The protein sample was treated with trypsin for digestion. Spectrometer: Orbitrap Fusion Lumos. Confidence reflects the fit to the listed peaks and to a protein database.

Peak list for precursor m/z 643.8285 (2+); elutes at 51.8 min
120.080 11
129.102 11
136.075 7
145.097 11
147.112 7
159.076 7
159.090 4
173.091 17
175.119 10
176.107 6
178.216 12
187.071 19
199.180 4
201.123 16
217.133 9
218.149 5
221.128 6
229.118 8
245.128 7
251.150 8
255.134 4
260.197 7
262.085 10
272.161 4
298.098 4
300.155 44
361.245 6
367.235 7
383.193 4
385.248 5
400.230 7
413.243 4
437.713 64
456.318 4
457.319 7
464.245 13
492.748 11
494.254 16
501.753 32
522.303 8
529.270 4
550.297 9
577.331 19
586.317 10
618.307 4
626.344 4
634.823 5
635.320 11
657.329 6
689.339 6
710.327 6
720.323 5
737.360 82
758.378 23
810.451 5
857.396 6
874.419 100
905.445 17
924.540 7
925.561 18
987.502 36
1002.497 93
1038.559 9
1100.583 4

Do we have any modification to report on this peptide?
Yes, it carries carbamidomethylation on C6.

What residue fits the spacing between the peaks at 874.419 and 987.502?
The gap is 113.083, which matches leucine or isoleucine (L/I), residue mass 113.084.

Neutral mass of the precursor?
In daltons, 1285.642, from (m/z − 1.00728) × 2.

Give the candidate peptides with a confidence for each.
- DALLHC(cam)LTTSR (0.99)

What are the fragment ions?
y7 = 874.419, y6 = 737.360, y7 2+ = 437.713, b3 = 300.155, y8 = 987.502, y5 = 577.331, b2 = 187.071, y8 2+ = 494.254, y4 = 464.245, parent-NH3 2+ = 635.320, y1 = 175.119, y10 2+ = 586.317, b5 = 550.297, LH internal = 251.150, a5 = 522.303, a2 = 159.076, b6 = 710.327, y7-NH3 = 857.396, parent-H2O 2+ = 634.823, HC(cam) internal = 298.098, a3 = 272.161, y9 = 1100.583, b4 = 413.243